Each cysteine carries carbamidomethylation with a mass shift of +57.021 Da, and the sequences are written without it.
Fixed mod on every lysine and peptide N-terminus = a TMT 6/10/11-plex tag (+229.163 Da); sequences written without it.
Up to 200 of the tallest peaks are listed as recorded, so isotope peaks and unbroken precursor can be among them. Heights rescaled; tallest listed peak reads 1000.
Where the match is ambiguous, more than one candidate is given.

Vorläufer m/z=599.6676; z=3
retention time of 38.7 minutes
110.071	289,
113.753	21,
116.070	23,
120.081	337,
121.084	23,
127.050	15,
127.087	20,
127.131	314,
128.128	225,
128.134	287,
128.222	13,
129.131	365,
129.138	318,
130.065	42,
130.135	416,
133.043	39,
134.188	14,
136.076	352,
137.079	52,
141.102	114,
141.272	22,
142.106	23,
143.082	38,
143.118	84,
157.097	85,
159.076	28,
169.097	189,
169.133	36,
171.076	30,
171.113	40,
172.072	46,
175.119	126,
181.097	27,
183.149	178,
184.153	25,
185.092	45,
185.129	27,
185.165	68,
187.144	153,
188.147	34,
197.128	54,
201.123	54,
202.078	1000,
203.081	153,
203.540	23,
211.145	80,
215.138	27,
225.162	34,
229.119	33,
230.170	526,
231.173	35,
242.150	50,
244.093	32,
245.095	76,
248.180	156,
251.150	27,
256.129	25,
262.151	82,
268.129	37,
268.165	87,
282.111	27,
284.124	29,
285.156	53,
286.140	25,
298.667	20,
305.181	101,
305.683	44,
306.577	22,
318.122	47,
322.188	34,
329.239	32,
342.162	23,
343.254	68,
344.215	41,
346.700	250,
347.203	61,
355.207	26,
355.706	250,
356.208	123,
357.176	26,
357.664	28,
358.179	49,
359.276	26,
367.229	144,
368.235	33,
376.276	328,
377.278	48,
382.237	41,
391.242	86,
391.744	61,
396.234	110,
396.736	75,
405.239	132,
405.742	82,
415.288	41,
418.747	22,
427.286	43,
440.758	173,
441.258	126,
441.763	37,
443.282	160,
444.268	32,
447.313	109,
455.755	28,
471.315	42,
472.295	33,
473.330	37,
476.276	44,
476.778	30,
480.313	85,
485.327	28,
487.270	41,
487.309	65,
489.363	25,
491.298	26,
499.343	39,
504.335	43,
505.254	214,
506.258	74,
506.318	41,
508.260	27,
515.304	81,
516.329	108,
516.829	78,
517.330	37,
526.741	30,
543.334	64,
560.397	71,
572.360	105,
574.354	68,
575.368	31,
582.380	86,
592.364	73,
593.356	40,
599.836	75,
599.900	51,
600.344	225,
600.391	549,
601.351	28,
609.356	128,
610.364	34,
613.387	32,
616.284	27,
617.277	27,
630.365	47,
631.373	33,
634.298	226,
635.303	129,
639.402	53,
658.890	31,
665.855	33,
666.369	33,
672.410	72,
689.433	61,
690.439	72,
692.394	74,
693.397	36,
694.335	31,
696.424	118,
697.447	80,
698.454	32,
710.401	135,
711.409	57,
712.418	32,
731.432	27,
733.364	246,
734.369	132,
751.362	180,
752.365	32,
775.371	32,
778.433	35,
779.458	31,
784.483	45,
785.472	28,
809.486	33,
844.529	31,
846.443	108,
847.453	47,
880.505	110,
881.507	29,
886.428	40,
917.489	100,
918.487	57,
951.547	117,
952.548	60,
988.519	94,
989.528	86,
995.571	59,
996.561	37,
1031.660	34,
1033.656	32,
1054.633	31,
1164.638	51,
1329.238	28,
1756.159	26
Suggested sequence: HLETVAALVEGICR (0.99)
Molecular formula: C75[13C]4H134N21[15N]O23S; Calculated monoisotopic mass: 1795.9817 Da; Backbone bonds with an ion: 11 of 13; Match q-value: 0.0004
Labelled peaks: 175.119 (y1 +R) | 505.254 (y4 +GIC) | 634.298 (y5 +E) | 733.364 (y6 +V) | 846.443 (y7 +L) | 917.489 (y8 +A) | 988.519 (y9 +A) | 367.229 (b1 +H) | 480.313 (b2 +L) | 609.356 (b3 +E) | 305.181 (b3++) | 710.401 (b4 +T) | 355.706 (b4++) | 405.239 (b5++ +V) | 880.505 (b6 +A) | 440.758 (b6++) | 951.547 (b7 +A) | 476.276 (b7++) | 318.122 (y2-NH3) | 616.284 (y5-H2O) | 617.277 (y5-NH3) | 358.179 (y6-H2O++) | 692.394 (b4-H2O) | 346.700 (b4-H2O++) | 396.234 (b5-H2O++) | 242.150 (int VAA) | 268.129 (int VEG-H2O) | 286.140 (int VEG) | 110.071 (immonium H) | 133.043 (immonium C(cam)) | 230.170 (intact tag) | 127.131 (reporter ion) | 128.128 (reporter ion) | 128.134 (reporter ion) | 129.131 (reporter ion) | 129.138 (reporter ion) | 130.135 (reporter ion) | 231.173 (intact tag isotope) | 305.683 (b3++ isotope) | 347.203 (b4-H2O++ isotope) | 356.208 (b4++ isotope) | 368.235 (b1 isotope) | 396.736 (b5-H2O++ isotope) | 405.742 (b5++ isotope) | 441.258 (b6++ isotope) | 441.763 (b6++ 2nd isotope) | 476.778 (b7++ isotope) | 506.258 (y4 isotope) | 610.364 (b3 isotope) | 635.303 (y5 isotope) | 693.397 (b4-H2O isotope) | 711.409 (b4 isotope) | 712.418 (b4 2nd isotope) | 734.369 (y6 isotope) | 847.453 (y7 isotope) | 881.507 (b6 isotope) | 918.487 (y8 isotope) | 952.548 (b7 isotope) | 989.528 (y9 isotope)

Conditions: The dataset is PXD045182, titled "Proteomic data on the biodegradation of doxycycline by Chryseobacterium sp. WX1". The material is from Chryseobacterium sp. P567. Recorded for this sample: strain: WX1; material: cells; time: 24 h; medium: doxycycline degradation medium. The proteins had been digested by trypsin. Fragmentation was carried out by HCD, with Orbitrap Exploris 480 as the instrument.